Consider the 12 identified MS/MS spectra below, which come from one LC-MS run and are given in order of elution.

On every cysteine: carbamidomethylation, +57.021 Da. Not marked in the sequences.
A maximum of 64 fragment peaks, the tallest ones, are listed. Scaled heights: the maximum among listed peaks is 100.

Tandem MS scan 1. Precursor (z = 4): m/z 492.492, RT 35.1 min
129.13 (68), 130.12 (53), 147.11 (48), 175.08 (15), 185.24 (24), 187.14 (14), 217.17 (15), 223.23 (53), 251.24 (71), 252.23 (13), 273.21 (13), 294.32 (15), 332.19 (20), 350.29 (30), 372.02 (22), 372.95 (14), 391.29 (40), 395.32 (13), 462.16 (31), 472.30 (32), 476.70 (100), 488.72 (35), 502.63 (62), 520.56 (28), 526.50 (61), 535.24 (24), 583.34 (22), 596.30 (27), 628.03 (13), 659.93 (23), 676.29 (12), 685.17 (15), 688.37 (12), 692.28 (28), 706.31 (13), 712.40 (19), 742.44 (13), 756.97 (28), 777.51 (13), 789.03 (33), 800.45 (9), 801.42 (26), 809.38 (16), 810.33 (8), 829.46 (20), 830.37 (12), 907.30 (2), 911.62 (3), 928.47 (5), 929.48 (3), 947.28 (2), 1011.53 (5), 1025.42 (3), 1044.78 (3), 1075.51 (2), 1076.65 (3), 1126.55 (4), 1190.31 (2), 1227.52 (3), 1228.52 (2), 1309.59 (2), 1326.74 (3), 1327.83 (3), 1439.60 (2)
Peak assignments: 129.13 [y1-H2O]; 147.11 [y1]; 223.23 [a2]; 251.24 [b2]; 294.32 [y2]; 332.19 [b3-H2O]; 350.29 [b3]; 391.29 [y3]; 462.16 [y4]; 502.63 [b13^3]; 526.50 [b14^3]; 535.24 [b5]; 659.93 [y11^2]; 692.28 [y6]; 777.51 [b7]; 789.03 [b14^2]; 800.45 [y14-H2O^2]; 809.38 [y14^2]; 829.46 [y7]; 830.37 [y7 13C]; 928.47 [y8]; 929.48 [y8 13C]; 1075.51 [y9]; 1190.31 [y10]
What it could be:
  HLVANNKDM(ox)VHDDAPFK, 95%
Calculated mass: 1965.9367 Da; Matched intensity: 52%; From protein: Vitellogenin 5 precursor (vtg5, A0A8M1N6R0); Species: Danio rerio

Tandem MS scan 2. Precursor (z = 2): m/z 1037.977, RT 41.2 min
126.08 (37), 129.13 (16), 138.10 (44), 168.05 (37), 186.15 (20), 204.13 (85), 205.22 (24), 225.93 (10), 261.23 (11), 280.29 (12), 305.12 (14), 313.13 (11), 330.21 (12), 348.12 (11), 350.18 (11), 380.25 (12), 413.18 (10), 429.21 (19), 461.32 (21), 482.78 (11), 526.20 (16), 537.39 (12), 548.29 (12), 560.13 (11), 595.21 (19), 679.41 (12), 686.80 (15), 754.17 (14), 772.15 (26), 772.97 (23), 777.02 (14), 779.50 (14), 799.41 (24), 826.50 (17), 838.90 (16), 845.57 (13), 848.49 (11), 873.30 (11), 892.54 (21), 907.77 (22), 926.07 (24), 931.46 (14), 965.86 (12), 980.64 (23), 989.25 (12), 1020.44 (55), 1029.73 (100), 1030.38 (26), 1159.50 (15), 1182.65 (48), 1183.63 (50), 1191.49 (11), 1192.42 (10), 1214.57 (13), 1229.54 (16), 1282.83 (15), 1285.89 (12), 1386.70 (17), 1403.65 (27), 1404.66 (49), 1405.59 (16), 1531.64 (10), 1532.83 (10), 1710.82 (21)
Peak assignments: 129.13 [y1-H2O]; 261.23 [y2]; 313.13 [b3-NH3]; 330.21 [b3]; 348.12 [y3]; 429.21 [b4]; 461.32 [y4]; 526.20 [b5-H2O]; 548.29 [y5]; 679.41 [y6]; 873.30 [y8 or y16^2]; 1191.49 [y11]; 1192.42 [y11 13C]; 1386.70 [y13-NH3]; 1403.65 [y13]; 1531.64 [y14]; 1532.83 [y14 13C]; 1710.82 [b16-NH3]
What it could be:
  QSNVDKPDCTGPPMSLSNK, 99%
Calculated mass: 2073.9459 Da; Matched intensity: 19%; From protein: Transmembrane 9 superfamily member (tm9sf2, Q7ZUF5); Species: Danio rerio

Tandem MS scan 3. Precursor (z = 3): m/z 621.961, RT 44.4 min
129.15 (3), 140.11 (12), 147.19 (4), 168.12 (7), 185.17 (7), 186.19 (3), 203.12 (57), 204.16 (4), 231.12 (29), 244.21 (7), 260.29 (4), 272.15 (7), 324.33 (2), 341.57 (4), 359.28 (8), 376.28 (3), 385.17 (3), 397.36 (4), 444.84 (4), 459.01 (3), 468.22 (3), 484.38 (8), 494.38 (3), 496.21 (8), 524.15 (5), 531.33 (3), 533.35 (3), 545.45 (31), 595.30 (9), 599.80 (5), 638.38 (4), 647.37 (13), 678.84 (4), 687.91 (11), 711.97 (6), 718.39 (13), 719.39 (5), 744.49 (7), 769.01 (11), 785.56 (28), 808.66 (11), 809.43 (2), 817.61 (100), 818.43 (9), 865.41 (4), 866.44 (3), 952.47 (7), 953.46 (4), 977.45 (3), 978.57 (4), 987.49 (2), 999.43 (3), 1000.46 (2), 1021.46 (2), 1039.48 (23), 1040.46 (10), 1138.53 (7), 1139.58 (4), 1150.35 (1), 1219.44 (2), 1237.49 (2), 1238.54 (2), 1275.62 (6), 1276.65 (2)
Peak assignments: 129.15 [y1-H2O]; 147.19 [y1]; 203.12 [a2]; 231.12 [b2]; 260.29 [y2]; 324.33 [y5^2]; 397.36 [y3]; 484.38 [y4]; 545.45 [y14^3]; 638.38 [y11^2]; 647.37 [y5]; 711.97 [y12^2]; 718.39 [y6]; 719.39 [y6 13C]; 769.01 [y13^2]; 808.66 [y14-H2O^2]; 817.61 [y14^2]; 865.41 [y7]; 866.44 [y7 13C]; 952.47 [y8]; 953.46 [y8 13C]; 999.43 [b9]; 1000.46 [b9 13C]; 1039.48 [y9]; 1040.46 [y9 13C]; 1138.53 [y10]; 1139.58 [y10 13C]; 1275.62 [y11]; 1276.65 [y11 13C]
What it could be:
  TEPNM(ox)HVSSFAYSHIK, 99%
Calculated mass: 1862.8621 Da; Matched intensity: 66%; From protein: Vitellogenin 5 precursor (vtg5, A0A8M1N6R0); Species: Danio rerio

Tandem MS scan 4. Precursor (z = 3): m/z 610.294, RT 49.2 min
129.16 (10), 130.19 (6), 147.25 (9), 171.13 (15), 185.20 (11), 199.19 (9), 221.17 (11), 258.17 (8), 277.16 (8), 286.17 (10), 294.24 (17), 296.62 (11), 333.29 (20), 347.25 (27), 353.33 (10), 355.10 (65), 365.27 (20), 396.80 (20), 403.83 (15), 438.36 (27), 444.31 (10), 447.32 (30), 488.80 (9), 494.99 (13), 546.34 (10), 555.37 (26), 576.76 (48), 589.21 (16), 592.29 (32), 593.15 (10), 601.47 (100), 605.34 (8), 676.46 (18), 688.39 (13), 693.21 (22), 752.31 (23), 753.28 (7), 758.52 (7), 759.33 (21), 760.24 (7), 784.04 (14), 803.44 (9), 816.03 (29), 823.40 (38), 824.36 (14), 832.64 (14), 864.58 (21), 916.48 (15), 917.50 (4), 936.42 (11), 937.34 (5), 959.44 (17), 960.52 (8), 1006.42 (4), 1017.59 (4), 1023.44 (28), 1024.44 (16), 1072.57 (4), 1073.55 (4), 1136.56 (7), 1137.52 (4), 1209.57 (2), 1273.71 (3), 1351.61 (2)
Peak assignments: 129.16 [y1-H2O]; 171.13 [a2]; 199.19 [b2]; 277.16 [y2-NH3]; 286.17 [a3]; 294.24 [y2]; 296.62 [y5^2]; 347.25 [b6^2 or y3-H2O]; 365.27 [y3]; 403.83 [b7^2]; 438.36 [b8-H2O^2]; 447.32 [b8^2]; 576.76 [y15^3]; 592.29 [y5]; 593.15 [y5 13C]; 676.46 [b12^2]; 693.21 [b6]; 752.31 [y6]; 753.28 [y6 13C]; 758.52 [y13^2]; 759.33 [b14-H2O^2]; 816.03 [y14^2]; 823.40 [y7]; 824.36 [y7 13C]; 864.58 [y15^2]; 936.42 [y8]; 937.34 [y8 13C]; 1023.44 [y9]; 1024.44 [y9 13C]; 1136.56 [y10]; 1137.52 [y10 13C]; 1273.71 [y11]; 1351.61 [b12]
What it could be:
  TPDNQHLSIACNIAM(ox)K, 99%
Calculated mass: 1827.8608 Da; Matched intensity: 55%; From protein: Vitellogenin 3, phosvitinless isoform X1 (vtg3, A0AC58GPD5); Species: Danio rerio

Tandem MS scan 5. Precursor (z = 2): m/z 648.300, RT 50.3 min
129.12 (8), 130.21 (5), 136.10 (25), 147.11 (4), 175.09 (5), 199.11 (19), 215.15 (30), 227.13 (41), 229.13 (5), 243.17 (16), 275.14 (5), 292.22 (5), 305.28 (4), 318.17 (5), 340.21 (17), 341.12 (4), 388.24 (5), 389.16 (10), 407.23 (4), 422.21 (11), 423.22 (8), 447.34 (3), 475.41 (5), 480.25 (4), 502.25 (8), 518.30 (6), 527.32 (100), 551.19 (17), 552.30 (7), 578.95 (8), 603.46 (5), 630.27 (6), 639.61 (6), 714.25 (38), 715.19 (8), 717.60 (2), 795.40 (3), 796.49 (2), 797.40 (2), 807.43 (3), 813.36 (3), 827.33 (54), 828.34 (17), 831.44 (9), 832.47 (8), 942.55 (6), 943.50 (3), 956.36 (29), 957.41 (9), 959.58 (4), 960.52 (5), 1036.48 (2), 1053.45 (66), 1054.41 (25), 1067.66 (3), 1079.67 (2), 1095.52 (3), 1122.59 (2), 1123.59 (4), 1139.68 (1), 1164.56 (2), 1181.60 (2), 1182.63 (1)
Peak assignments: 136.10 [immonium Y]; 175.09 [y1]; 215.15 [a2]; 243.17 [b2]; 318.17 [y2-NH3]; 340.21 [b3]; 422.21 [y3]; 527.32 [y8^2]; 551.19 [y4]; 552.30 [y4 13C]; 714.25 [y5]; 715.19 [y5 13C]; 827.33 [y6]; 828.34 [y6 13C]; 956.36 [y7]; 957.41 [y7 13C]; 1053.45 [y8]; 1054.41 [y8 13C]; 1164.56 [y9-H2O]
What it could be:
  LEPELYESCR, 99%
Calculated mass: 1294.5864 Da; Matched intensity: 65%; From protein: Golgi apparatus protein 1 (glg1a, A0A8M1PU45); Species: Danio rerio

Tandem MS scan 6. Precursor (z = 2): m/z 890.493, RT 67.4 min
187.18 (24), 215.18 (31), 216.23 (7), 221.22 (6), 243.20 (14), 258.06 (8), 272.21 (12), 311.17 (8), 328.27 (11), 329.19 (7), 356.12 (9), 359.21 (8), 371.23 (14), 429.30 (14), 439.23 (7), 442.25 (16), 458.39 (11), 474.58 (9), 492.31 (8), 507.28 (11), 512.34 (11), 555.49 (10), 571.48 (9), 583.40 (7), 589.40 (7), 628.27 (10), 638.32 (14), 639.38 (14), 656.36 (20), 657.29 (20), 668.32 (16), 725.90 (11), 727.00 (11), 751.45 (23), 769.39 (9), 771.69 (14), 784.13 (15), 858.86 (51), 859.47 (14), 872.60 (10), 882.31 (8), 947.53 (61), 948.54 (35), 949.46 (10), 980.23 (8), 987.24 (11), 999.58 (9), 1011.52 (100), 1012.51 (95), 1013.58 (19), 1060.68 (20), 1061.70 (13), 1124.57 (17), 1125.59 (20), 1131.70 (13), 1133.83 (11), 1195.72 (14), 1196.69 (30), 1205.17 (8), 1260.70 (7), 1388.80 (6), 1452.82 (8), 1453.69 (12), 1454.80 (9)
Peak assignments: 187.18 [a2]; 215.18 [b2]; 272.21 [y2]; 328.27 [b3]; 429.30 [a4]; 439.23 [b4-H2O]; 628.27 [a6]; 638.32 [b6-H2O]; 639.38 [b6-NH3]; 656.36 [b6]; 668.32 [y6]; 751.45 [b7-H2O]; 769.39 [b7]; 1011.52 [y9]; 1013.58 [b9]; 1124.57 [y10]; 1195.72 [y11]; 1452.82 [y13]
What it could be:
  TIIEQALPM(ox)VNGPKPR, 99%
Calculated mass: 1778.9713 Da; Matched intensity: 34%; From protein: Vitellogenin 2 (vtg2, Q1MTC4); Species: Danio rerio

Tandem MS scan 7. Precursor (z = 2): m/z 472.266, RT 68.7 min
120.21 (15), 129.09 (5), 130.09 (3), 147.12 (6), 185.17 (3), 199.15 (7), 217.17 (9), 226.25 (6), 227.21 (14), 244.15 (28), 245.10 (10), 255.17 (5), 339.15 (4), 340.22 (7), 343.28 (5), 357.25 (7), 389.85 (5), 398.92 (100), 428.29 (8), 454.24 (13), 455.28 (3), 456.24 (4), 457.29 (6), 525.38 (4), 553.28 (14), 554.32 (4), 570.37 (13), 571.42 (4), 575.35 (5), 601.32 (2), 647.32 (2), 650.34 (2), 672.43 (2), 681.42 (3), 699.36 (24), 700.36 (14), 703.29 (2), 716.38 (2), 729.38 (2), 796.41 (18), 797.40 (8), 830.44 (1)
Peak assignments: 129.09 [y1-H2O]; 147.12 [y1]; 217.17 [a2]; 227.21 [y2-NH3 or b2-H2O]; 244.15 [y2]; 245.10 [b2]; 343.28 [y3]; 398.92 [y7^2]; 457.29 [y4]; 553.28 [y5-NH3]; 554.32 [y5-NH3 13C]; 570.37 [y5]; 571.42 [y5 13C]; 601.32 [b5]; 672.43 [a6]; 681.42 [y6-H2O]; 699.36 [y6]; 700.36 [b6]; 796.41 [y7]
What it could be:
  FPEINVPK, 99%
Calculated mass: 942.5175 Da; Matched intensity: 70%; From protein: Apolipoprotein B-100 (apoba, A0A8N7T7N7); Species: Danio rerio

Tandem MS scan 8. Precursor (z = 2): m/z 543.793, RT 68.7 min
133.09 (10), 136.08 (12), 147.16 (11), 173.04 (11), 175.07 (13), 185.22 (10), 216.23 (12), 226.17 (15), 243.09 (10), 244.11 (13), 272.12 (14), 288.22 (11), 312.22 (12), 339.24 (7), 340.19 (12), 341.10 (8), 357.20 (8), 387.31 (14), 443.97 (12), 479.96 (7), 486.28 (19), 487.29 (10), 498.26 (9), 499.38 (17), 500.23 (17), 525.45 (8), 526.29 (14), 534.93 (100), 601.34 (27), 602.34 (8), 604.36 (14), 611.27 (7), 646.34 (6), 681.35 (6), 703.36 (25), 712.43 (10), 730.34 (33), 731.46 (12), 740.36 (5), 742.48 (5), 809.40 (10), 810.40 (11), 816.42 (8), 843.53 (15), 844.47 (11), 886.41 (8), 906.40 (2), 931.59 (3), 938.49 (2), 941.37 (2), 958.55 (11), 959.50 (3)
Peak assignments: 175.07 [y1]; 216.23 [a2]; 226.17 [b2-H2O]; 244.11 [b2]; 288.22 [y2]; 339.24 [b3-H2O]; 340.19 [b3-NH3]; 357.20 [b3]; 387.31 [y3]; 479.96 [y8^2]; 486.28 [b4 or y4]; 534.93 [prec-H2O^2]; 601.34 [y5 or b5]; 712.43 [y6-H2O]; 730.34 [y6]; 731.46 [y6 13C]; 843.53 [y7]; 958.55 [y8]; 959.50 [y8 13C]
What it could be:
  QDIEDVVLR, 99%
Calculated mass: 1085.5717 Da; Matched intensity: 52%; From protein: RNA helicase aquarius isoform X1 (aqr, A0AC58HMG0); Species: Danio rerio

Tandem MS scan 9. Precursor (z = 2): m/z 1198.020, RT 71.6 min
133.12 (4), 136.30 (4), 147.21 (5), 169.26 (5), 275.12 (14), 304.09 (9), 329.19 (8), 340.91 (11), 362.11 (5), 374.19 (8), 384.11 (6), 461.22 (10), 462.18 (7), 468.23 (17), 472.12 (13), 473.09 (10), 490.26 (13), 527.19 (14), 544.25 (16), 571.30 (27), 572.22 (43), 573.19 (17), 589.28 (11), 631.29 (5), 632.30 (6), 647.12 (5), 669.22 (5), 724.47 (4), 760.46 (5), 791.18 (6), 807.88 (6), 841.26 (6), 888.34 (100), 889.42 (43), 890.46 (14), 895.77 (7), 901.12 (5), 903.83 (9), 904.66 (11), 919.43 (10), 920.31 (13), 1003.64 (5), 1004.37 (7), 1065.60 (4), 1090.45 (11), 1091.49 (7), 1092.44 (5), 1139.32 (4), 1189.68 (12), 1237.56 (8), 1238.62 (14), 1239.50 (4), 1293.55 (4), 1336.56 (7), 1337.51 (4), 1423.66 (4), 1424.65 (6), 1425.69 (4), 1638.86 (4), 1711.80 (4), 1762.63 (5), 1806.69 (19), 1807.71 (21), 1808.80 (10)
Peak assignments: 147.21 [y1]; 468.23 [y4]; 472.12 [b4-H2O]; 490.26 [b4]; 571.30 [b5-H2O]; 572.22 [b5-NH3]; 573.19 [b5-NH3 13C]; 589.28 [b5]; 631.29 [y5]; 669.22 [b6-NH3]; 760.46 [y13-H2O^2]; 791.18 [y6]; 841.26 [b8-NH3]; 888.34 [y7]; 889.42 [y7 13C]; 903.83 [y16^2]; 1090.45 [y9]; 1091.49 [y9 13C]; 1237.56 [y10]; 1336.56 [y11]; 1337.51 [y11 13C]; 1423.66 [y12]; 1806.69 [y16]; 1807.71 [y16 13C]
What it could be:
  QSCNVPATNSVFSDPCYGTYK, 99%
Calculated mass: 2394.0256 Da; Matched intensity: 57%

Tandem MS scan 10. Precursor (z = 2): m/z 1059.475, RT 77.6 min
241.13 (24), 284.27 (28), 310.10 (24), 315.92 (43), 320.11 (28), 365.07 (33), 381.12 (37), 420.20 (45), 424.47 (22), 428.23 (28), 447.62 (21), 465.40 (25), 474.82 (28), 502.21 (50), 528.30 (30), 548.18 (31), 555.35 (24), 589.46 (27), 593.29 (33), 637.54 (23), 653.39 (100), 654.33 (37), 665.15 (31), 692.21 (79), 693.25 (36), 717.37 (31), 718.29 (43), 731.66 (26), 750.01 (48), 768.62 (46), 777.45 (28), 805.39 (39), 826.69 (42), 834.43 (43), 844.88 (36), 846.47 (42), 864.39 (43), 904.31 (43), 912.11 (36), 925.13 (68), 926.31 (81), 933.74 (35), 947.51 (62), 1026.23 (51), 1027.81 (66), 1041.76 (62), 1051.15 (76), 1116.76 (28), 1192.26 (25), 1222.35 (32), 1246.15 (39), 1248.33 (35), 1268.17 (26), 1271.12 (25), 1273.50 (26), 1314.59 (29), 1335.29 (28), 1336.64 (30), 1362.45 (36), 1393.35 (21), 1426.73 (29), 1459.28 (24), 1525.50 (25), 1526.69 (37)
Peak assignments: 320.11 [b3]; 593.29 [b5]; 653.39 [y5]; 654.33 [y5 13C]; 692.21 [b6]; 693.25 [b6 13C]; 777.45 [a7]; 805.39 [b7]; 947.51 [b9]; 1336.64 [b12]; 1426.73 [y12]; 1525.50 [y13]
What it could be:
  (pyro)-QAHLCVLAANCDEPM(ox)YVK, 90%
Calculated mass: 2116.9380 Da; Matched intensity: 22%; From protein: 40S ribosomal protein S12 (rps12, Q6PC90); Species: Danio rerio

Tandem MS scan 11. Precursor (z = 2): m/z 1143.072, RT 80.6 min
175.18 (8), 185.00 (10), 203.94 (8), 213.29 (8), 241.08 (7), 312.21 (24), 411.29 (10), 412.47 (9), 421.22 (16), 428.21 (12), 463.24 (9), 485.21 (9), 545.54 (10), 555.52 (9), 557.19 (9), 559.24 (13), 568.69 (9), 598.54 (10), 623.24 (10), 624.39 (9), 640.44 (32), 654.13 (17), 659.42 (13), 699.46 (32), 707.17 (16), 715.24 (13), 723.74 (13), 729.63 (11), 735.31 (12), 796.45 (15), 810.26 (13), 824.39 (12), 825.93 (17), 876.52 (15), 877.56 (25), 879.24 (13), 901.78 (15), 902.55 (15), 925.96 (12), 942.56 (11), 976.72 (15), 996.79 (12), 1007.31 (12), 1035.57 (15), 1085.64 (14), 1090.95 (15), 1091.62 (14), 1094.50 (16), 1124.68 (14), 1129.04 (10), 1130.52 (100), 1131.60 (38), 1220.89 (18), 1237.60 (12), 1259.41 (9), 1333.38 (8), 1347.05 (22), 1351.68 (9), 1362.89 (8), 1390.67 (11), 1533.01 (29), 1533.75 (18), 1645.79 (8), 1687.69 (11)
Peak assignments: 213.29 [b2]; 312.21 [b3]; 411.29 [b4]; 640.44 [b6]; 976.72 [y9]; 1130.52 [y11]; 1131.60 [y11 13C]; 1533.01 [y15]; 1645.79 [y16]
What it could be:
  VIVVNDIGESEPGPASDSVICK, 99%
Calculated mass: 2284.1257 Da; Matched intensity: 27%; From protein: Titin isoform X1 (ttn.1, A0AC58GHJ4); Species: Danio rerio

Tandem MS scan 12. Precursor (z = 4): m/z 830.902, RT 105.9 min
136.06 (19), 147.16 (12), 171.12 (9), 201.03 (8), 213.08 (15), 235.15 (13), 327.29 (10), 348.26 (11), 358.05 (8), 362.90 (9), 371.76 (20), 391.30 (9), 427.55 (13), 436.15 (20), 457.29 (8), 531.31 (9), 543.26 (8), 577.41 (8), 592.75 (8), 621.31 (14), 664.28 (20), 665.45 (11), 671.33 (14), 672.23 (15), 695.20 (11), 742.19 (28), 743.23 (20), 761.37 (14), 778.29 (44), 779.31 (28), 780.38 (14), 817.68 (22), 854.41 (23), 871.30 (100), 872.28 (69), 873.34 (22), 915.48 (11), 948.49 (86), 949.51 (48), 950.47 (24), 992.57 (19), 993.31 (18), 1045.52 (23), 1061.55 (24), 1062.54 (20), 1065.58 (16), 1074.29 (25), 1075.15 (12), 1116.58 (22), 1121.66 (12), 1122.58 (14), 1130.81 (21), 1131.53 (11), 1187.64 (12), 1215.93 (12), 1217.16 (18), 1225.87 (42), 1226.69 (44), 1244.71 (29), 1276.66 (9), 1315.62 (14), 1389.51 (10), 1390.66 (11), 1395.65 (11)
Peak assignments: 136.06 [immonium Y]; 147.16 [y1]; 371.76 [b6^2]; 391.30 [y3]; 436.15 [b7^2]; 531.31 [y10^2]; 543.26 [b4]; 621.31 [b11^2]; 664.28 [y6]; 665.45 [y6 13C]; 671.33 [b5]; 742.19 [b6]; 778.29 [y7]; 779.31 [y7 13C]; 871.30 [b7]; 872.28 [b7 13C]; 948.49 [y9]; 949.51 [y9 13C]; 992.57 [b18^2]; 1061.55 [y10]; 1062.54 [y10 13C]; 1121.66 [b20-H2O^2]; 1130.81 [b20^2]; 1225.87 [y23^2]; 1389.51 [y26^2]
What it could be:
  QREEQAEPDGTEEADKIGYLLGLNSADMLK, 99%
Calculated mass: 3319.5878 Da; Matched intensity: 54%

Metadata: Species of origin: Danio rerio. Embryos dissociated with collagenase I; exosomes isolated from supernatant by ultracentrifugation; GFP-trap enrichment; nanoLC C18 100 min gradient on Orbitrap Fusion, HCD with ion trap MS2. Conditions of this sample: material: extracellular vesicles. Peptides were produced with trypsin as the protease. Acquired on LTQ Orbitrap with HCD. MS2 resolution: low (0.5 m/z tolerance).